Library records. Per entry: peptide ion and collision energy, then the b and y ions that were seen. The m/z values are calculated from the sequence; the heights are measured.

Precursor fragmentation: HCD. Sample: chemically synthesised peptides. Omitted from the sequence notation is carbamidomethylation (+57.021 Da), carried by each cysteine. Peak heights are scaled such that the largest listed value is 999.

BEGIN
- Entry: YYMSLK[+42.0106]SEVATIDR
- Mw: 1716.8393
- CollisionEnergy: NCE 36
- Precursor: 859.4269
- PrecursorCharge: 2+
175.119/549 y1
290.146/100 y2
327.134/609 b2
403.230/70 y3
458.174/40 b3
504.278/170 y4
530.785/20 y9^2
545.206/30 b4
575.315/290 y5
674.383/300 y6
803.426/210 y7
890.458/999 y8
1060.563/719 y9
1173.647/270 y10
1260.679/569 y11
1391.720/270 y12
1554.783/20 y13
END

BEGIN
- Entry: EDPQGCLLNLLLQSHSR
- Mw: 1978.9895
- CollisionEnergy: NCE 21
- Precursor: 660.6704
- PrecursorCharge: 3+
245.077/190 b2
534.301/95 y9^2
590.844/143 y10^2
647.385/333 y11^2
727.385/285 y6
755.912/999 y13^2
819.941/143 y14^2
868.467/571 y15^2
END

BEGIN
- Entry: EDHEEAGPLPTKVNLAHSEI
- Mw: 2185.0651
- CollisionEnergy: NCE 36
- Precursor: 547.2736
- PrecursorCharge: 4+
132.102/40 y1
348.177/30 y3
382.136/150 b3
433.170/40 b8^2
485.235/190 y4
505.785/80 y9^2
511.178/180 b4
556.273/70 y5
604.835/440 y11^2
640.221/200 b5
661.377/40 y12^2
669.357/50 y6
711.258/110 b6
768.279/999 b7
783.400/140 y7
882.468/170 y8
1010.563/100 y9
1111.611/90 y10
1208.663/30 y11
END

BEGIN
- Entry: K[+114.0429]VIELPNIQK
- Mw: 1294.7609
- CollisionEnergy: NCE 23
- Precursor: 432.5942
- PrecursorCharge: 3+
147.113/50 y1
275.171/30 y2
292.674/50 b4^2
300.179/589 y5^2
342.214/180 b2
356.721/60 y6^2
388.255/40 y3
455.298/110 b3
477.785/10 y8^2
502.298/110 y4
527.319/20 y9^2
584.340/769 b4
599.351/999 y5
697.424/290 b5
712.435/120 y6
841.478/130 y7
908.520/20 b7
END

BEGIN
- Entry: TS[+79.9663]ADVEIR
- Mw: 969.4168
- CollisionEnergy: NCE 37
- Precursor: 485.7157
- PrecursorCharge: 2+
175.119/430 y1
269.053/20 b2
288.203/749 y2
417.246/490 y3
516.314/739 y4
631.341/999 y5
702.378/200 y6
END

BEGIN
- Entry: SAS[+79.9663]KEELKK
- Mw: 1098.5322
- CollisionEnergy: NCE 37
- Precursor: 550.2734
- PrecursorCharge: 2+
147.113/999 y1
159.076/140 b2
275.208/220 y2
388.292/170 y3
646.377/260 y5
774.472/80 y6
END

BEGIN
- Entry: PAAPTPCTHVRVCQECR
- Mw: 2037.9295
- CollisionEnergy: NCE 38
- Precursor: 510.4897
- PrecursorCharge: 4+
169.097/500 b2
175.119/150 y1
240.134/220 b3
335.150/200 y2
438.235/60 b5
502.224/10 y11^3
504.229/50 y7^2
534.575/240 y12^3
553.763/110 y8^2
568.257/10 y13^3
592.251/10 y4
622.293/170 y9^2
672.817/300 y10^2
752.281/40 y5
752.832/330 y11^2
801.358/999 y12^2
851.350/60 y6
851.882/160 y13^2
900.409/90 y14^2
END

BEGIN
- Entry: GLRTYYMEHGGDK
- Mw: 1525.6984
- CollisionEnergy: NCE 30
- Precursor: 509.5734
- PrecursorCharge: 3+
147.113/709 y1
171.113/120 b2
257.124/619 y5^2
262.140/60 y2
319.161/110 y3
321.646/130 y6^2
327.214/90 b3
376.183/779 y4
377.698/80 b6^2
387.166/70 y7^2
428.262/80 b4
513.242/629 y5
576.269/320 b9^2
591.325/709 b5
604.779/90 b10^2
633.290/170 b11^2
642.284/529 y6
678.804/70 y11^2
690.804/999 b12^2
754.388/899 b6
773.325/579 y7
885.429/340 b7
936.388/70 y8
1014.471/619 b8
END

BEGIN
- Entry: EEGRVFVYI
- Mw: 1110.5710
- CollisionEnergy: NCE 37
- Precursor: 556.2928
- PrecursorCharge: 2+
132.102/519 y1
286.145/30 b5^2
295.165/539 y2
472.215/220 b4
571.283/180 b5
718.352/839 b6
817.420/999 b7
853.493/140 y7
980.484/200 b8
982.536/30 y8
END